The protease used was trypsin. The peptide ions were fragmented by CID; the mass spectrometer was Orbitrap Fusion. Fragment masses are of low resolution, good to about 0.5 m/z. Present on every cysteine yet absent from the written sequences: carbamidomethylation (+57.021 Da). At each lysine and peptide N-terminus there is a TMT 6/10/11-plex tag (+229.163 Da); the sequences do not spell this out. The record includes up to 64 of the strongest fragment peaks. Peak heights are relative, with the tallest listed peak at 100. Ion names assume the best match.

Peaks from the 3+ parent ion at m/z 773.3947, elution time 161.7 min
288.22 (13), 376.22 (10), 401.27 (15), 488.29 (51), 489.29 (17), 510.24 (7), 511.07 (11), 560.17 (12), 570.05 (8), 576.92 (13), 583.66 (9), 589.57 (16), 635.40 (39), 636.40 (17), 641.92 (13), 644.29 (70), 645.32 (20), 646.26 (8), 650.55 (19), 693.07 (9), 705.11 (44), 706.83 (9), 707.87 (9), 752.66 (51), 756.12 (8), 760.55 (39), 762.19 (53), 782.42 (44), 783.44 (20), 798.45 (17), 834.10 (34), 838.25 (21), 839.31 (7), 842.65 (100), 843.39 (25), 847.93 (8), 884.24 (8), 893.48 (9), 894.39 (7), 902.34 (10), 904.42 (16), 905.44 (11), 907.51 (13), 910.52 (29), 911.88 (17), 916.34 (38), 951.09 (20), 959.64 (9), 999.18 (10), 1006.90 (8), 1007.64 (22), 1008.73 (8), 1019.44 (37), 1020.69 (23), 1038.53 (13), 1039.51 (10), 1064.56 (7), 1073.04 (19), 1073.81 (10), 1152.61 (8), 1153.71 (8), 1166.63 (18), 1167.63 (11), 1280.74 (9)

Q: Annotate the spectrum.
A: 288.22 y2+, 401.27 y3+, 488.29 y4+, 635.40 y5+, 782.42 y6+, 910.52 y7+, 1038.53 y8+, 1152.61 y9+, 576.92 y9++, 650.55 y10++, 838.25 y13++, 902.34 y14++, 644.29 b4+, 904.42 b6+, 1019.44 b7+, 510.24 b7++, 1166.63 b8+, 583.66 b8++, 705.11 b10++, 842.65 b12++, 916.34 b13++, 959.64 b14++, 893.48 y7-NH3+ or y14-H2O++, 489.29 y4+ 13C, 636.40 y5+ 13C, 645.32 b4+ 13C, 783.44 y6+ 13C, 905.44 b6+ 13C, 1039.51 y8+ 13C, 1167.63 b8+ 13C

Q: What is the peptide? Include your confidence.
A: IDGEPYDFNQQFFSLLR (99%)